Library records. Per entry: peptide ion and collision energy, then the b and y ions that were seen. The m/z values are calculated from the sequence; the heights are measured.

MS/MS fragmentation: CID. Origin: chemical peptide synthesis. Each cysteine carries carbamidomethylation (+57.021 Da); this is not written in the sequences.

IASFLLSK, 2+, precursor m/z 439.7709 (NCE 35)
185.128 32 b2
234.145 4 y2
272.160 3 b3
347.229 4 y3
460.313 4 y4
532.313 2 b5
607.381 6 y5
645.397 3 b6
694.413 100 y6
765.451 16 y7

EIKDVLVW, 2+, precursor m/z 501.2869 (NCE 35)
205.097 100 y1
243.134 59 b2
243.632 10 b4++
304.166 26 y2
371.229 3 b3
399.242 6 b7++
417.250 4 y3
486.256 4 b4
585.324 3 b5
631.345 72 y5
698.408 12 b6
759.440 6 y6
797.477 75 b7

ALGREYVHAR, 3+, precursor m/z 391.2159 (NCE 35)
175.119 4 y1
185.128 5 b2
192.111 13 y3++
242.150 4 b3
246.156 10 y2
323.177 6 y5++
345.682 4 b6++
383.215 28 y3
463.746 11 b8++
465.749 2 y7++
482.283 8 y4
494.260 100 y8++
499.264 4 b9++
527.294 5 b5
550.802 26 y9++
690.357 6 b6
789.425 5 b7